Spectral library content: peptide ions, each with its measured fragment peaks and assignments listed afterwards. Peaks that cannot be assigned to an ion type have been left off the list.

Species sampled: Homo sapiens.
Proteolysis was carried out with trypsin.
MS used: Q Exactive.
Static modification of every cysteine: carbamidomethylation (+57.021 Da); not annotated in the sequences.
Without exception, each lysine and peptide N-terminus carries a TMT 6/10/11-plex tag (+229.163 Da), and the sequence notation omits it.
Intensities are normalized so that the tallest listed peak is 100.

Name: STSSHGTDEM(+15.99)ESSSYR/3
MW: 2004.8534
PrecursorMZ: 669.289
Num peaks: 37
110.071 100 immonium H
136.075 10 immonium Y
158.092 9 y1-NH3
167.092 3 HG-CO internal
175.119 25 y1
195.087 6 HG internal
230.170 23 cleaved tag
317.201 5 b1
321.156 6 y2-NH3
338.181 3 y2
356.185 5 b5-H2O^2
365.190 8 b5^2
390.254 4 a2
393.700 11 b6^2
418.250 7 b2
425.215 3 y3
435.221 3 b7-H2O^2
477.287 5 a3
487.271 6 b3-H2O
492.733 3 b8-H2O^2
501.737 12 b8^2
505.281 24 b3
512.245 4 y4
557.254 5 b9-H2O^2
564.318 18 a4
566.260 3 b9^2
574.303 17 b4-H2O
592.313 47 b4
599.275 11 y5
701.380 6 a5
728.319 10 y6
729.376 3 b5
811.356 12 y7-CH4SO
940.401 8 y8-CH4SO
1055.426 8 y9-CH4SO
1156.475 4 y10-CH4SO
1213.495 14 y11-CH4SO
Confidence: 99%